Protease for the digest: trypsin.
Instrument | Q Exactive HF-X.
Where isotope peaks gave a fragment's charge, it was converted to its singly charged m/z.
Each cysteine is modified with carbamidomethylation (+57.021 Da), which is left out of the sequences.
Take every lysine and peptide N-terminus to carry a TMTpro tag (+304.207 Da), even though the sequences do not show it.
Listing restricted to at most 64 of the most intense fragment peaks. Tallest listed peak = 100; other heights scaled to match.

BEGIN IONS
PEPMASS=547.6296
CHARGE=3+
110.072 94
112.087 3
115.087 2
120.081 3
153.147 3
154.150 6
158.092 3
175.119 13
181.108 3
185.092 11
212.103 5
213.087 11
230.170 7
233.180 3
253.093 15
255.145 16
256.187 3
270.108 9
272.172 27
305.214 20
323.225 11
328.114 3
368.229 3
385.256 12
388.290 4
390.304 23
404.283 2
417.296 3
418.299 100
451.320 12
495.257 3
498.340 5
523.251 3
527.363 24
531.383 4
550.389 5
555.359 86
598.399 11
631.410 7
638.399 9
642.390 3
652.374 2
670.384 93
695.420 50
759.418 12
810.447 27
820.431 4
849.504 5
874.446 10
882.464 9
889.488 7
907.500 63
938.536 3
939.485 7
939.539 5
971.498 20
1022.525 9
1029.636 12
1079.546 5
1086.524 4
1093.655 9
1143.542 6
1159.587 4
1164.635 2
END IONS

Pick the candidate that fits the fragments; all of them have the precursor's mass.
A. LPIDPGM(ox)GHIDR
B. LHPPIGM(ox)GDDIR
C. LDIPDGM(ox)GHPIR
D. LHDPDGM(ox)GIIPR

Selected: D, LHDPDGM(ox)GIIPR. In terms of matched b and y ions, the counts are 2 for A, 4 for B, 3 for C and 14 for D.

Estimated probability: 0.99
Ion assignments: 175.119: y1, 272.172: y2, 385.256: y3, 498.340: y4, 759.418: y7, 874.446: y8, 971.498: y9, 418.299: b1, 555.359: b2, 670.384: b3, 882.464: b5, 939.485: b6, 1086.524: b7, 1143.542: b8, 158.092: y1-NH3, 255.145: y2-NH3, 368.229: y3-NH3, 638.399: y6-CH4SO, 695.420: y7-CH4SO, 810.447: y8-CH4SO, 907.500: y9-CH4SO, 1022.525: y10-CH4SO, 1159.587: y11-CH4SO, 652.374: b3-H2O, 1079.546: b8-CH4SO, 390.304: a1, 527.363: a2, 642.390: a3, 185.092: internal DP-CO, 213.087: internal DP, 253.093: internal HD, 270.108: internal PDG, 328.114: internal DPD, 110.072: immonium H, 112.087: immonium R-NH3, 305.214: whole tag